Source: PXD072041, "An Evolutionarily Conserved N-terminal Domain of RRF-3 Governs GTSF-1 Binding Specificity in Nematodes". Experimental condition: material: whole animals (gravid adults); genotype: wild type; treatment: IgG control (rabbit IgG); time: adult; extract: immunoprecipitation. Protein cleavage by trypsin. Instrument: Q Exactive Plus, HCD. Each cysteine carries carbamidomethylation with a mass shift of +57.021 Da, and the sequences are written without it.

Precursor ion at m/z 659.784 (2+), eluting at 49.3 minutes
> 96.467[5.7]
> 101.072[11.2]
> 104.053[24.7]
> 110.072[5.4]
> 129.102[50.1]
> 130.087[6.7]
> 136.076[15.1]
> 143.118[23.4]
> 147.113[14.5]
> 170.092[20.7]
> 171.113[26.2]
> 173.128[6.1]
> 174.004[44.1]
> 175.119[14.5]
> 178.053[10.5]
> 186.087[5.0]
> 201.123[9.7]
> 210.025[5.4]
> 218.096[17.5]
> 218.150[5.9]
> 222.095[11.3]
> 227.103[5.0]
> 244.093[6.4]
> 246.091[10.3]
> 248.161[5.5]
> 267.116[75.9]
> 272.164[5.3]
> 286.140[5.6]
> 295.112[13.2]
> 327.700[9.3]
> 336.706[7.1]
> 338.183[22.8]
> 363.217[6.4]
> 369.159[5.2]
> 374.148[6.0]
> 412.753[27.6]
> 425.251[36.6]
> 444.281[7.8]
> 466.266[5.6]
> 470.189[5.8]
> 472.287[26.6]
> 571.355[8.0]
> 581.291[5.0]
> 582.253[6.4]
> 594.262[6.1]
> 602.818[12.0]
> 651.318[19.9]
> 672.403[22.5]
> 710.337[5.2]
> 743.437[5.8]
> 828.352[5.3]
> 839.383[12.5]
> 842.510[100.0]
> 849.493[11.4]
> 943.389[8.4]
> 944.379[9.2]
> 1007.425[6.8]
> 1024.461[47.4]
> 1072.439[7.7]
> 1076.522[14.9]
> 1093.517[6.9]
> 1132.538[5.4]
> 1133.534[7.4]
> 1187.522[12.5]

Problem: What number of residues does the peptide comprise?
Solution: 11 residues in total.

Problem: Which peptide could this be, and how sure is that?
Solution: {"MYGQEEDTFAK": "confident, 99%"}

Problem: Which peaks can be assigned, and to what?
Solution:
* 101.07 = Imm-Q
* 104.05 = Imm-M
* 129.10 = y1-H2O
* 130.09 = y1-NH3
* 136.08 = Imm-Y
* 147.11 = y1
* 201.12 = y2-NH3
* 218.15 = y2
* 267.12 = a2
* 295.11 = b2
* 466.27 = y4
* 581.29 = y5
* 594.26 = y10 2+
* 710.34 = y6
* 839.38 = y7
* 1007.43 = y9-NH3
* 1024.46 = y9
* 1187.52 = y10

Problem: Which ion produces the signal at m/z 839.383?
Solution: Ion: y7. m/z: 839.383. Corresponds to the last 7 residues (EEDTFAK), charge 1+.

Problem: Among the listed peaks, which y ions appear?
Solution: y1, y2, y4, y5, y6, y7, y9 and y10.